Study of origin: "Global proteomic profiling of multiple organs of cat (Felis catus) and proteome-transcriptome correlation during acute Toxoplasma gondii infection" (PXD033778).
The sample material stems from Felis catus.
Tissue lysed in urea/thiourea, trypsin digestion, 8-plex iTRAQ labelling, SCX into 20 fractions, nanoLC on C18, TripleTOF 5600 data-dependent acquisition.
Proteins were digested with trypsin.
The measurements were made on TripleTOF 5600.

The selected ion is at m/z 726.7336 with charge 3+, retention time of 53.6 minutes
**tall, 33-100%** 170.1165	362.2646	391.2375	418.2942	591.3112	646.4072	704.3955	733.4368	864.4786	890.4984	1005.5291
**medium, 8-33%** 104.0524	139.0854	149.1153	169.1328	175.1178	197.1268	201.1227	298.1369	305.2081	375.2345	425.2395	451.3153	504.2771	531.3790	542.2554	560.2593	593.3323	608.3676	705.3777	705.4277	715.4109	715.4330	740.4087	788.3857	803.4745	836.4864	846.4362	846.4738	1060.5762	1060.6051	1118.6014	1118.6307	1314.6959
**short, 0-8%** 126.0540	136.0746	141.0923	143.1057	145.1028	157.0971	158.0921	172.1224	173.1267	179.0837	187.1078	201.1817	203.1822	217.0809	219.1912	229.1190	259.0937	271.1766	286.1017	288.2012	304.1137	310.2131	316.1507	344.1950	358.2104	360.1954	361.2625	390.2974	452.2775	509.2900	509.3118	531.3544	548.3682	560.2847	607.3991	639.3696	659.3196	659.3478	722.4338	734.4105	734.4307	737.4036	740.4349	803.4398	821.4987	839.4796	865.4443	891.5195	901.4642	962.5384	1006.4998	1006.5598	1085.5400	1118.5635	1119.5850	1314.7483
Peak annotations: 175.1178 (y1), 288.2012 (y2), 375.2345 (y3), 504.2771 (y4), 591.3112 (y5), 704.3955 (y6), 803.4745 (y7), 890.4984 (y8), 1005.5291 (y9), 1118.6014 (y10), 1314.7483 (y12), 418.2942 (b1), 531.3790 (b2), 646.4072 (b3), 733.4368 (b4), 864.4786 (b5), 1060.6051 (b7), 158.0921 (y1-NH3), 271.1766 (y2-NH3), 358.2104 (y3-NH3), 715.4330 (b4-H2O), 846.4738 (b5-H2O), 390.2974 (a1), 836.4864 (a5), 169.1328 (int PV-CO), 173.1267 (int LS-CO), 187.1078 (int SV), 197.1268 (int PV), 201.1227 (int LS), 217.0809 (int SE), 229.1190 (int LD), 286.1017 (int SES-H2O), 298.1369 (int LDS-H2O), 304.1137 (int SES), 310.2131 (int PVL), 316.1507 (int LDS), 425.2395 (int PVLD), 104.0524 (immonium M)
Leading candidate: [iTRAQ8plex]-LLDSMPVLDSVLSESLR (confidence 99%)
PTMs: an iTRAQ 8-plex tag on the N-terminus
Elemental formula: C88[13C]7H164N23[15N]O31S
Theoretical neutral mass: 2177.1920 Da
Precursor error: -6.0 ppm
Bonds covered: 15 of 16
Protein: Prostacyclin synthase (PTGIS, A0ABI7XVQ9)
Location: 334-350
Taxon: Felis catus